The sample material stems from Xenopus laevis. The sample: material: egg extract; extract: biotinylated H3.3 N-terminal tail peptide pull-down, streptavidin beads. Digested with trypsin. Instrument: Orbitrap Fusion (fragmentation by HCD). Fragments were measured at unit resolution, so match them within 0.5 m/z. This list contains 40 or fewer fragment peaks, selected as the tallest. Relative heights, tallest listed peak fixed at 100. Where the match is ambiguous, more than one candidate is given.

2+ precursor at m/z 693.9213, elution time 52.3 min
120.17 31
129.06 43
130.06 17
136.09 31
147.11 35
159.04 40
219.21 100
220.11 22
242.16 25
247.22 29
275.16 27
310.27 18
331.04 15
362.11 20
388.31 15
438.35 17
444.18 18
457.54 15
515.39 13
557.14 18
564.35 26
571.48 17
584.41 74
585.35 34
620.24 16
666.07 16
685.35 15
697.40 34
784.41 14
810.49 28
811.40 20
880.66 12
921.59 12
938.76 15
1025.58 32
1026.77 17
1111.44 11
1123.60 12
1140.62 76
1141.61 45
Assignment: FVDSQLLPVIKK
Confidence: 99%
Next best: none found
Molecular formula: C66H111N15O17
Bond coverage: 10 of 11
Source protein: 60S ribosomal protein L6 (rpl6.L, A0A1L8I1W4)
Ion assignments: 129.06 y1-H2O, 147.11 y1, 219.21 a2, 247.22 b2, 275.16 y2, 362.11 b3, 388.31 y3, 584.41 y5, 585.35 y5 iso1, 620.24 y11++, 697.40 y6, 810.49 y7, 921.59 y8-NH3, 938.76 y8, 1025.58 y9, 1026.77 y9 iso1, 1123.60 y10-NH3, 1140.62 y10, 1141.61 y10 iso1